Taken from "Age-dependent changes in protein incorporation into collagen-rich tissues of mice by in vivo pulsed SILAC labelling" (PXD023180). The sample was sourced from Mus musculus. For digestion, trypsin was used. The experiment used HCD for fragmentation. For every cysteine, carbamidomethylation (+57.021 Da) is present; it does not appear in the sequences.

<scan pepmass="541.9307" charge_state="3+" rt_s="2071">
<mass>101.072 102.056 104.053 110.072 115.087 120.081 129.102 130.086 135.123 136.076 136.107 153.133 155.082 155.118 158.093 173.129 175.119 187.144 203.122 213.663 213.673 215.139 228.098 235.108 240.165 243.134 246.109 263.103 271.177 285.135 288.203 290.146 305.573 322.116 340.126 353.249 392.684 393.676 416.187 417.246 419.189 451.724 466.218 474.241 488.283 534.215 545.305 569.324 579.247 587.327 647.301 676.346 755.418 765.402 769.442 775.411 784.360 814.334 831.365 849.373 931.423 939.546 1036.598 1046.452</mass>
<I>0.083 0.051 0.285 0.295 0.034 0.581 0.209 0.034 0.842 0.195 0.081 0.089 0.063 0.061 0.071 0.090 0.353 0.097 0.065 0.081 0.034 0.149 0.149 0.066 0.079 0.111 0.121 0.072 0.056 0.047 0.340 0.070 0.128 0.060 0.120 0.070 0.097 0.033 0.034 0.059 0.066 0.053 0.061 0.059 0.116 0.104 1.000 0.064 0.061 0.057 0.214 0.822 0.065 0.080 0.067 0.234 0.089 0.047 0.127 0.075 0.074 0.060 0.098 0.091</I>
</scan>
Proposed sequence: FDKEGNGTVMGAELR
Confidence: 0.50
Other possibilities: FDKEGNGTVMGAEIR, 0.50
Ion assignments (best match): 545.305 = y5 | 676.346 = y6 | 120.081 = F immonium | 175.119 = y1 | 288.203 = y2 | 104.053 = M immonium | 775.411 = y7 | 215.139 = internal EL-CO | 831.365 = b8-H2O | 488.283 = y4 | 243.134 = internal EL | 849.373 = b8 | 931.423 = b9-NH3 | 263.103 = b2 | 158.093 = y1-NH3 | 235.108 = a2 | 417.246 = y3 | 271.177 = y2-NH3 | 102.056 = E immonium | 416.187 = b8-H2O++